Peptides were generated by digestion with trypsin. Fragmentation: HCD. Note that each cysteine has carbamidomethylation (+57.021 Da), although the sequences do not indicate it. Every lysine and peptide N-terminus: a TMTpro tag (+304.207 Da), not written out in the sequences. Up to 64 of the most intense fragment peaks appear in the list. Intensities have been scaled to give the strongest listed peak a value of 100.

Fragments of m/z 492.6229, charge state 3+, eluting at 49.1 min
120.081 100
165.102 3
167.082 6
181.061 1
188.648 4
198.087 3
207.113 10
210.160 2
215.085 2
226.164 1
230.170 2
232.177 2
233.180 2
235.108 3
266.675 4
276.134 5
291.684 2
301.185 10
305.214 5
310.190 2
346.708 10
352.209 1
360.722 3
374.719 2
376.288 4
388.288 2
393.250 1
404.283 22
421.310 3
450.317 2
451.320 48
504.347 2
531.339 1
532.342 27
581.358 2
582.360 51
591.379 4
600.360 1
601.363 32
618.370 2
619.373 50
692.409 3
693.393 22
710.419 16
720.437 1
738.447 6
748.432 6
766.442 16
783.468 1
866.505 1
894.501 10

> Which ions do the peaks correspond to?
y1 +K 451.320; y1(2+) 226.164; y2 +M 582.360; y2(2+) 291.684; y3 +Q 710.419; b1 +V 404.283; b2 +Q 532.342; b3 +S 619.373; b4 +F 766.442; b5 +Q 894.501; y3-H2O 692.409; y3-NH3 693.393; b3-H2O 601.363; b4-H2O 748.432; a1 376.288; a2 504.347; a3 591.379; a4 738.447; a5 866.505; internal SF-CO 207.113; internal SF 235.108; internal FQ 276.134; Imm-F 120.081; cleaved tag 305.214

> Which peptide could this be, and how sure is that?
{"VQSFQMK": "99%"}

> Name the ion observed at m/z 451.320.
That peak, m/z 451.320, is y1: the last residue (K), charge 1+.

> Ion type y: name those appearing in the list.
y1, y2 and y3.

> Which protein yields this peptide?
Vacuolar protein sorting-associated protein 35 (Vps35, Q9EQH3), residues 25 to 31.

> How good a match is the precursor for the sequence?
Against the calculated m/z of 492.6227, the error is +0.4 ppm.